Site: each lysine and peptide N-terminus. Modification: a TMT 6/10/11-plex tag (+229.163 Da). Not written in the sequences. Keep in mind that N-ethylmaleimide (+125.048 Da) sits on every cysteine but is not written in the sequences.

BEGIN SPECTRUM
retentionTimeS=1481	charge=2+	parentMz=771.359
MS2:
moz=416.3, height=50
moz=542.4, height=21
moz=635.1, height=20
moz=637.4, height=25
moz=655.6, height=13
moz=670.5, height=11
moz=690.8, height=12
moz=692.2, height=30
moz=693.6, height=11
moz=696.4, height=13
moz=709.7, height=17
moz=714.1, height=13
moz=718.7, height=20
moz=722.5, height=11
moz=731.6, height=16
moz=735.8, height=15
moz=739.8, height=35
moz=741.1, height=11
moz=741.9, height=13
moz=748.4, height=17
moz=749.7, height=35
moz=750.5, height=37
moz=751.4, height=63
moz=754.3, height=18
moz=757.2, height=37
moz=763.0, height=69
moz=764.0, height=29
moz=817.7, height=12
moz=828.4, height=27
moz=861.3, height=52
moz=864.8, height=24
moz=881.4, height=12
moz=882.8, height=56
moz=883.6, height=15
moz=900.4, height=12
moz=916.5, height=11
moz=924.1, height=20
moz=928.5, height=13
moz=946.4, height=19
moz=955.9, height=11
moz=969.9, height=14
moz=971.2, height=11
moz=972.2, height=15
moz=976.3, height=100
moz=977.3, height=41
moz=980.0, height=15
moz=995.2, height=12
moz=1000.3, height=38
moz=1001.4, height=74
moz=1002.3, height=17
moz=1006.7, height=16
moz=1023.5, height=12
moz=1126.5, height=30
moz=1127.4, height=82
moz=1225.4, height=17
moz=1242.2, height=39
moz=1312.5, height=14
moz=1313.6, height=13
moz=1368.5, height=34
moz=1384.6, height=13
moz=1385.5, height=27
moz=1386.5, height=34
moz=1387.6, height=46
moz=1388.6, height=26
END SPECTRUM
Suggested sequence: ADCCGAPNGVR (very likely, 90%)
Measured neutral mass: 1540.703 Da
Peak annotations:
542.4  y5
670.5  y7 +GA
1126.5  y9 +CC
416.3  b2 +AD
1000.3  b6
881.4  y8-NH3

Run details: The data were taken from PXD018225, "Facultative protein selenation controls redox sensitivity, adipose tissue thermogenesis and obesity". The sample originates from Mus musculus. Protein cleavage by trypsin. Spectra were acquired by CID fragmentation; the instrument was LTQ Orbitrap Velos. Low-resolution MS/MS; allow 0.5 m/z on fragment masses.